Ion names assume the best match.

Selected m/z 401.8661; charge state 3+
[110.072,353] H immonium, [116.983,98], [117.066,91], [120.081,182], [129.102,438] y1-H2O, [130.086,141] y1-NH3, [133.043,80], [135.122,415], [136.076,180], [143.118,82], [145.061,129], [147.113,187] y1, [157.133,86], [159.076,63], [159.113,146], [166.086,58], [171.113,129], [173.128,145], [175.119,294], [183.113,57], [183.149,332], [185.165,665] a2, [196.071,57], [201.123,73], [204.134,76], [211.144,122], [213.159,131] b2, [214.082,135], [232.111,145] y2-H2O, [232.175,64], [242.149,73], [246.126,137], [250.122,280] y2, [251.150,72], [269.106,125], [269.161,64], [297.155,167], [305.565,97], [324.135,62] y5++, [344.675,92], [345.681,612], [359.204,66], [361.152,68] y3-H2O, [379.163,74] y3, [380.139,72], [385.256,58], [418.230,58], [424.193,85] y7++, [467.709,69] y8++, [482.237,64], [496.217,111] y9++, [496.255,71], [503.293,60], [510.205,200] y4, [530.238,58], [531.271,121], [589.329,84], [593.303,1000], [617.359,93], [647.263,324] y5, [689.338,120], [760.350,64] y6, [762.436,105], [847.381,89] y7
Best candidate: VLGSSIHMECK
Probability: 99%
Error: -1.9 ppm; Share of listed intensity explained: 35%; Bonds covered: 9 of 10; Protein's organism: Mus musculus; Precursor neutral mass: 1202.576 Da

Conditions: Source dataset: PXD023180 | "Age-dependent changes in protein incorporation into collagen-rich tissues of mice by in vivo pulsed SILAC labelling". Sample organism: Mus musculus. Experimental condition: treatment: pulsed SILAC heavy lysine diet. Digestion enzyme: trypsin. Ion dissociation was performed by HCD.